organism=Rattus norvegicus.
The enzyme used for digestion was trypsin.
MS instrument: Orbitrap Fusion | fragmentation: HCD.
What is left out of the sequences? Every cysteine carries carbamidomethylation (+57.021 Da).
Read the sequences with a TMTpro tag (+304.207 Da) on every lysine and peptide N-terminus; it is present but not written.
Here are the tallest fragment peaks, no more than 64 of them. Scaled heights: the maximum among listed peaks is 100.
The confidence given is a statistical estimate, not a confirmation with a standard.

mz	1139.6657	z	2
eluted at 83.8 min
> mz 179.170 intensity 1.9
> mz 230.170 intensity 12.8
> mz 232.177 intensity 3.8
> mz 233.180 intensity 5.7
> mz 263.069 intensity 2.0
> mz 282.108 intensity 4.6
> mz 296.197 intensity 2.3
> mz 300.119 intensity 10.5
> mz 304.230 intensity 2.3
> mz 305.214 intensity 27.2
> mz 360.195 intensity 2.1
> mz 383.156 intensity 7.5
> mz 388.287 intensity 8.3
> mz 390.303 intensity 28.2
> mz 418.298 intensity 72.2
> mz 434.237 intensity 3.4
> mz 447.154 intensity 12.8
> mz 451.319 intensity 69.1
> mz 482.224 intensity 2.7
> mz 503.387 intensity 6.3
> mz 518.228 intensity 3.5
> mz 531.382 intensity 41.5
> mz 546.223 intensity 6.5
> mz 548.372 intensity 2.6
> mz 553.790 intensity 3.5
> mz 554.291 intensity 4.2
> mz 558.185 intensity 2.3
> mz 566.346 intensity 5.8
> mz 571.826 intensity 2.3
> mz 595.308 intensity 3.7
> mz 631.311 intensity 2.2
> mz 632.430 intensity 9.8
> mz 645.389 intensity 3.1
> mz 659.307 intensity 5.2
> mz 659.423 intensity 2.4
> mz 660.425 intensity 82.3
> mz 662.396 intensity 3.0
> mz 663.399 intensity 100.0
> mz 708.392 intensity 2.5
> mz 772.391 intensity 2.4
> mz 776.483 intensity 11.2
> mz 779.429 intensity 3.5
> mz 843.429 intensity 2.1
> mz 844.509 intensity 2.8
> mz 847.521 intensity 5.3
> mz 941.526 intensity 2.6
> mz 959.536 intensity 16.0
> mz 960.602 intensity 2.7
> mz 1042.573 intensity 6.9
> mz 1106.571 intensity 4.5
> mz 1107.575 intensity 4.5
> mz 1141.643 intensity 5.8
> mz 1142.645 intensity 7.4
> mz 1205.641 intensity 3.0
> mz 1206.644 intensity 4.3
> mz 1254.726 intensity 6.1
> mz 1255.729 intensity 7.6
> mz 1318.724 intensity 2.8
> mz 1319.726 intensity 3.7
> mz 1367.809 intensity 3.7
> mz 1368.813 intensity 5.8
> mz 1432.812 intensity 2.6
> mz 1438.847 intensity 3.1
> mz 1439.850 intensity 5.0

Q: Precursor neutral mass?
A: (m/z − 1.00728) × 2 = 2277.317 Da.

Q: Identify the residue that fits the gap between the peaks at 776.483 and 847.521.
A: The interval measures 71.038 and matches alanine (A), residue mass 71.037.

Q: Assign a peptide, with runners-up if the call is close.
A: {"LLEPSDM[Oxidation]VLLAIPDK": 0.99}

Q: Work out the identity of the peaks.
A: 263.069 = internal-DM[Oxidation] | 282.108 = internal-PSD-H2O | 300.119 = internal-PSD | 305.214 = intact tag | 360.195 = internal-M[Oxidation]VL | 390.303 = a(1) | 418.298 = b(1) | 447.154 = internal-PSDM[Oxidation] | 451.319 = y(1) | 503.387 = a(2) | 531.382 = b(2) | 546.223 = internal-PSDM[Oxidation]V | 566.346 = y(2) | 632.430 = a(3) | 645.389 = y(3)-H2O | 659.307 = internal-PSDM[Oxidation]VL | 660.425 = b(3) | 663.399 = y(3) | 776.483 = y(4) | 844.509 = b(5) | 847.521 = y(5) | 941.526 = b(6)-H2O | 959.536 = b(6) | 960.602 = y(6) | 1042.573 = b(7)-CH4SO | 1106.571 = b(7) | 1107.575 = b(7) 13C | 1141.643 = b(8)-CH4SO | 1142.645 = b(8)-CH4SO 13C | 1205.641 = b(8) | 1206.644 = b(8) 13C | 1254.726 = b(9)-CH4SO | 1255.729 = b(9)-CH4SO 13C | 1318.724 = b(9) | 1319.726 = b(9) 13C | 1367.809 = b(10)-CH4SO | 1368.813 = b(10)-CH4SO 13C | 1438.847 = b(11)-CH4SO | 1439.850 = b(11)-CH4SO 13C

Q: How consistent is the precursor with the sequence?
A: Calc. m/z 1139.6648, error +0.8 ppm.

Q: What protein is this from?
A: EH domain binding protein 1 (Ehbp1, F1LVX2), residues 524 to 538 (shared; other genes: 1).